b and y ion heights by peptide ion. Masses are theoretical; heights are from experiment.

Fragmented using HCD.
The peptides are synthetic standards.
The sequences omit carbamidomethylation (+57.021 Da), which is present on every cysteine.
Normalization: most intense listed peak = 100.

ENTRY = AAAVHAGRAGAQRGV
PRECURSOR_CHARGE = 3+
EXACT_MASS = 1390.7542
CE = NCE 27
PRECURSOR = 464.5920
          m/z интенсивность     отнесение
-----------------------------------------
      143.081            15            b2
      214.119            23            b3
      313.187             3            b4
      436.246            11          y9^2
      450.246             4            b5
      471.765            39         y10^2
      521.283             2            b6
      540.294           100         y11^2
      587.326             1            y6
      589.829            29         y12^2
      625.347            54         y13^2
      658.363             1            y7
      660.866             6         y14^2

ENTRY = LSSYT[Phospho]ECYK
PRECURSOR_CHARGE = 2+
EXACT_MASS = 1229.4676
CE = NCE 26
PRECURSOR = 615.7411
          m/z интенсивность     отнесение
-----------------------------------------
      147.113            13            y1
      201.123            62            b2
      310.176            11            y2
      470.207            25            y3
      472.167             9          y6^2
      515.683            20          y7^2
      559.199            26          y8^2
      599.249            18            y4
      780.263            26            y5
      943.327            19            y6
     1030.359           100            y7
     1117.391            85            y8

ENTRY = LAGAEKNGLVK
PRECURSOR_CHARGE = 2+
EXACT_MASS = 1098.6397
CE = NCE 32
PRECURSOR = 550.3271
          m/z интенсивность     отнесение
-----------------------------------------
      147.113            50            y1
      185.128            37            b2
      242.150            21            b3
      246.181            19            y2
      313.187             6            b4
      329.716             2          y6^2
      359.265             2            y3
      371.198             2          b8^2
      394.237             6          y7^2
      416.287             8            y4
      429.756            11          y8^2
      442.230             3            b5
      458.267            75          y9^2
      493.785           100         y10^2
      530.330            20            y5
      570.325             2            b6
      658.425            26            y6
      684.367             2            b7
      741.389            20            b8
      787.467            28            y7
      854.473            15            b9
      858.504            12            y8
      915.526            75            y9
      953.541             8           b10
      986.563            26           y10

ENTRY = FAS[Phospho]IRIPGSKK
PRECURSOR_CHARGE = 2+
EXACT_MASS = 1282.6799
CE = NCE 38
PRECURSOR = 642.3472
          m/z интенсивность     отнесение
-----------------------------------------
      147.113           100            y1
      219.113            20            b2
      275.208            25            y2
      362.240            15            y3
      516.314            43            y5
      629.398            16            y6
      785.499            23            y7
      898.583            16            y8

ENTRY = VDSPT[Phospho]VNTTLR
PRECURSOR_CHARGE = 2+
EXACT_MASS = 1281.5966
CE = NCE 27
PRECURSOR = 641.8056
          m/z интенсивность     отнесение
-----------------------------------------
      175.119            11            y1
      215.103            28            b2
      302.135            13            b3
      389.251             6            y3
      490.298            11            y4
      491.242           100          y8^2
      534.758            68          y9^2
      604.341            69            y5
      703.410            24            y6
      981.477            17            y8
     1068.509            13            y9
     1183.535             6           y10

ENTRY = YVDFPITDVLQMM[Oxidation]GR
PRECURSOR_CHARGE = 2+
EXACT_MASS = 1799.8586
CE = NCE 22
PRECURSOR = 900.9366
          m/z интенсивность     отнесение
-----------------------------------------
      232.140             7            y2
      263.139            14            b2
      378.166            41            b3
      379.176            10            y3
      510.216            14            y4
      525.234            41            b4
      622.287             7            b5
      638.275            17            y5
      638.823            41         y11^2
      712.357            28         y12^2
      735.371            10            b6
      751.359            14            y6
      769.871            14         y13^2
      836.419             7            b7
      850.427             7            y7
      965.454            14            y8
     1050.514             7            b9
     1066.502            24            y9
     1163.598             7           b10
     1179.586             7           y10
     1276.639           100           y11
     1291.657             7           b11
     1423.707             3           y12
     1538.734             7           y13

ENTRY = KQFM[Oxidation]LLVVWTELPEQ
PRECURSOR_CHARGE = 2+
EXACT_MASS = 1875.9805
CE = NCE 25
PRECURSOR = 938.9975
          m/z интенсивность     отнесение
-----------------------------------------
      147.076            17            y1
      276.119             3            y2
      373.172           100            y3
      486.256            10            y4
      664.349             3            b5
      696.373             6         b11^2
      716.346             6            y6
      752.915             3         b12^2
      777.433             6            b6
      865.963             7         b14^2
      876.501            13            b7
      902.425            11            y7
      975.570            15            b8
     1001.494             4            y8
     1161.649             6            b9
     1262.697             3           b10
     1391.739             4           b11
     1504.823            23           b12

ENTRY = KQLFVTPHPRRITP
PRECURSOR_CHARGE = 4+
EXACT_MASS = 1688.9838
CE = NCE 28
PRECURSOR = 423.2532
          m/z интенсивность     отнесение
-----------------------------------------
      116.071             7            y1
      257.161             2            b2
      325.195             5          y8^3
      358.877             2          y9^3
      359.218             3          b6^2
      370.245            15            b3
      438.762            15          y7^2
      487.288           100          y8^2
      517.313            28            b4
      521.304             2         y13^3
      537.812            56          y9^2
      587.346            32         y10^2
      616.382            15            b5
      660.880             5         y11^2

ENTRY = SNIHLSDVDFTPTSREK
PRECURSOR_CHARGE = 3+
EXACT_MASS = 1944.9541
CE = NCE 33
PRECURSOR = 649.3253
          m/z интенсивность     отнесение
-----------------------------------------
      147.113             9            y1
      202.082            16            b2
      315.166             2            b3
      359.198            32          y6^2
      409.722             5          y7^2
      452.225            18            b4
      491.235             7          b9^2
      519.289             7            y4
      565.309            16            b5
      590.304             4         y10^2
      615.293             4         b11^2
      620.336            20            y5
      652.341             5            b6
      691.333             2         y12^2
      717.389           100            y6
      767.368            18            b7
      816.405             3         y14^2
      818.437            14            y7
      866.437            10            b8
      965.505             6            y8
      981.464            41            b9
     1080.532             4            y9
     1128.532             9           b10
     1381.659             2           y12

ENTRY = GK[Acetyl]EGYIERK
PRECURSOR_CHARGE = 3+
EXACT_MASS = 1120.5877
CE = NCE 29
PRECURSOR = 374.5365
          m/z интенсивность     отнесение
-----------------------------------------
      147.113            37            y1
      152.111             3          y2^2
      228.134            50            b2
      273.174            19          y4^2
      303.214            32            y2
      354.706            16          y5^2
      357.177             7            b3
      383.216            35          y6^2
      414.198             5            b4
      432.257           100            y3
      447.738            29          y7^2
      488.248             2          b8^2
      545.341            85            y4
      577.262             3            b5
      708.404            16            y5
      765.425            22            y6
      894.468             2            y7

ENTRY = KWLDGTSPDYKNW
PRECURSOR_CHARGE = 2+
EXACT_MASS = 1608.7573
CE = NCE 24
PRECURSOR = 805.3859
          m/z интенсивность     отнесение
-----------------------------------------
      205.097             8            y1
      315.182            16            b2
      319.140            65            y2
      428.266            21            b3
      447.235            25            y3
      543.293            63            b4
      582.272             2         b10^2
      600.314             4            b5
      610.298            38            y4
      646.320            19         b11^2
      701.362            19            b6
      703.341           100         b12^2
      725.325             2            y5
      741.338            13         y12^2
      788.394            43            b7
      822.378            35            y6
      885.446             1            b8
      909.410            17            y7
     1000.473            52            b9
     1010.458             3            y8
     1067.479            34            y9
     1163.537            36           b10
     1182.506            16           y10
     1291.632            32           b11
     1295.590            17           y11

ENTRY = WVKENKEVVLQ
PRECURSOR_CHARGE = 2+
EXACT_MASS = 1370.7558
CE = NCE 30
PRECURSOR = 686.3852
          m/z интенсивность     отнесение
-----------------------------------------
      147.076           100            y1
      260.160            70            y2
      286.155            22            b2
      359.229             6            y3
      414.250             3            b3
      457.740             3          b7^2
      507.274            13          b8^2
      543.293            10            b4
      543.811            33          y9^2
      556.809            19          b9^2
      593.346             5         y10^2
      613.351            21         b10^2
      657.336             4            b5
      715.435             3            y6
      785.430             5            b6
      829.478             6            y7
      914.473             5            b7
      958.520            11            y8
     1013.541            18            b8
     1086.615            28            y9
     1112.610            27            b9
     1225.694            17           b10